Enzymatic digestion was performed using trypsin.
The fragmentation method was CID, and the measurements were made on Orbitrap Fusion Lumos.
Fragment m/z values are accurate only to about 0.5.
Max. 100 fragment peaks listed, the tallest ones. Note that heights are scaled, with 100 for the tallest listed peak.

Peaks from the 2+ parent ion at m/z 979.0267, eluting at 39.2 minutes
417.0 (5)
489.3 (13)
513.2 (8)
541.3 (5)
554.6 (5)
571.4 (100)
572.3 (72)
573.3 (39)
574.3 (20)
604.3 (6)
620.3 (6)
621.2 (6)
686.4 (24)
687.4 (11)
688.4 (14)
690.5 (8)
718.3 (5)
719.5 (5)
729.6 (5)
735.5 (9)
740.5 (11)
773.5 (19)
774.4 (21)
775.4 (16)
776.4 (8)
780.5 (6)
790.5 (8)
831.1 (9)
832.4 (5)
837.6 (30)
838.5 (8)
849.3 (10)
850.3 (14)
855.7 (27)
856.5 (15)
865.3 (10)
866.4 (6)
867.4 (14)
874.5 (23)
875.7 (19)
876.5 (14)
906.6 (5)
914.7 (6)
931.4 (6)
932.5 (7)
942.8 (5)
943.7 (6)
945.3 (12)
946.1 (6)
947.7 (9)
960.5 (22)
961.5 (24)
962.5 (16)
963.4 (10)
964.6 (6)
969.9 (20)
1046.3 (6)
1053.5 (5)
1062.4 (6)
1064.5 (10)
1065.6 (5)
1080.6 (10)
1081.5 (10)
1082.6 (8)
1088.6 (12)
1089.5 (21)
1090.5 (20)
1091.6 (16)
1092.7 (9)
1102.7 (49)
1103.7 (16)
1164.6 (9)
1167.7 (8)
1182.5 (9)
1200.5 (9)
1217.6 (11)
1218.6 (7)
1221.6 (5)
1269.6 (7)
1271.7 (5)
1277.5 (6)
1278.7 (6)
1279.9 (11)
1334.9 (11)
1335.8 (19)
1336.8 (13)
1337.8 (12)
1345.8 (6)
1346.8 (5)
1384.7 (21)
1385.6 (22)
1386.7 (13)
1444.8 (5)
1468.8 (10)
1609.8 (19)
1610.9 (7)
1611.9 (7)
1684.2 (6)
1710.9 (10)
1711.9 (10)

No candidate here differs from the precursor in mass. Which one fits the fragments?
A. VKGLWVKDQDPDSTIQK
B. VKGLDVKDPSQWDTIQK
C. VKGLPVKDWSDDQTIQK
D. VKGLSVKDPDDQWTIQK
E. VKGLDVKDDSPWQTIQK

The answer is VKGLDVKDPSQWDTIQK, option B. Matched ions (b and y): 6 for A, 14 for B, 5 for C, 5 for D and 11 for E.

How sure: very high, 99%
Fragment annotation:
m/z 489.3: y(4)
m/z 513.2: b(5)
m/z 604.3: y(5)
m/z 740.5: b(7)
m/z 773.5: y(6)-NH3
m/z 780.5: y(13)^2
m/z 790.5: y(6)
m/z 855.7: b(8)
m/z 969.9: precursor-H2O^2
m/z 1102.7: y(9)
m/z 1103.7: y(9) isotope
m/z 1167.7: b(11)
m/z 1200.5: y(10)-NH3
m/z 1217.6: y(10)
m/z 1218.6: y(10) isotope
m/z 1335.8: b(12)-H2O
m/z 1336.8: b(12)-H2O isotope
m/z 1345.8: y(11)
m/z 1346.8: y(11) isotope
m/z 1444.8: y(12)
m/z 1468.8: b(13)